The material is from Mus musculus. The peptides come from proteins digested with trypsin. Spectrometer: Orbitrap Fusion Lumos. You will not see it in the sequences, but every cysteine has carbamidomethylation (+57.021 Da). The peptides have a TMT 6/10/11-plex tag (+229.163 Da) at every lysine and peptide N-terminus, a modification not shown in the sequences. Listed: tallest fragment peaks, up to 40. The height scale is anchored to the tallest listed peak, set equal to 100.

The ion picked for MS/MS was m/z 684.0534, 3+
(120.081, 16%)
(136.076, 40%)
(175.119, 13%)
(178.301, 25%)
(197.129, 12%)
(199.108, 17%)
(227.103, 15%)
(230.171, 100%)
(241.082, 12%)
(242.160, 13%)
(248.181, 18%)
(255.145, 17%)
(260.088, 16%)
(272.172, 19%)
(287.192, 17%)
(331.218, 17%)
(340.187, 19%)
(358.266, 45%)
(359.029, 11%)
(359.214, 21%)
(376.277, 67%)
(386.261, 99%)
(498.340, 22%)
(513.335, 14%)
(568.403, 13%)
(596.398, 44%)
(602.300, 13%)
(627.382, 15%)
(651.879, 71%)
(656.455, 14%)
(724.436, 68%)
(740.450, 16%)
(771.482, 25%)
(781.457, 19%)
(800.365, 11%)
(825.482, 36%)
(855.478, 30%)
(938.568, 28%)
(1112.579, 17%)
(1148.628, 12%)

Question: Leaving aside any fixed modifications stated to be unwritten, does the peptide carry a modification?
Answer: None.

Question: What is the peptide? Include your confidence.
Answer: {"GVPLSGDQEITPELLPR": "99%"}

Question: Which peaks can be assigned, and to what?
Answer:
y1+	175.119
int VP	197.129
int TP	199.108
int PE	227.103
intact tag	230.171
y2-NH3+	255.145
int SGD	260.088
y2+	272.172
b1+	287.192
int PEL	340.187
a2+	358.266
b2+	386.261
y4+	498.340
a4+	568.403
b4+	596.398
y5+	627.382
y6+	724.436
b6+	740.450
y7+	825.482
b7+	855.478
y8+	938.568
b9+	1112.579

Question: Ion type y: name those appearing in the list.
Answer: y1, y2, y4, y5, y6, y7 and y8.